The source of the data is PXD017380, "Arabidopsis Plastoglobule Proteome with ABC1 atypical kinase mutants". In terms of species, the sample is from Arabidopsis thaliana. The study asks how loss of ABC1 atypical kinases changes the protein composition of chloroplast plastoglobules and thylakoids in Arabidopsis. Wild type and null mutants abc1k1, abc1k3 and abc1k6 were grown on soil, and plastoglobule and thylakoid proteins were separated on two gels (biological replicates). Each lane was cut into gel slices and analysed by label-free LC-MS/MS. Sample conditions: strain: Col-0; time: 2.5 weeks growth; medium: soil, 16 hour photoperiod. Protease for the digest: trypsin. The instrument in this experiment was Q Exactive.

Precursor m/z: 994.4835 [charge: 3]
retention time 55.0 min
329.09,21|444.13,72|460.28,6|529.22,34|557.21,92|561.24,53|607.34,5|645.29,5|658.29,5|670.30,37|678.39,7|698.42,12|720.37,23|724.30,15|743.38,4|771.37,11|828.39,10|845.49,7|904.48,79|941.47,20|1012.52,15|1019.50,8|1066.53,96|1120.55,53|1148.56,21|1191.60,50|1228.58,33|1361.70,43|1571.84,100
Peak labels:
y4 460.28
PGGSFD internal 561.24
y5 607.34
PEAFAE internal 645.29
y6 678.39
y8 904.48
y9 1019.50
y21 2+ 1066.53
y10 1120.55
y11 1191.60
y13 1361.70
y15 1571.84
Call: ESEDLLYPGGSFDPLGLATDPEAFAELK
Posterior probability: 90%
Not ruled out: none found
PTMs: none | Bonds covered: 10 of 27 | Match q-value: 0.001 | From protein: Chlorophyll a-b binding protein, chloroplastic (AXX17_At2g30970, A0A178VW93) | Species: Arabidopsis thaliana | Observed mass: 2980.429 Da | Termini: one end was not made by the enzyme | Residues whose order the peaks leave open: E1-Y7, P8-D13, P14-L15, G16-L17, P21-E22, A25-K28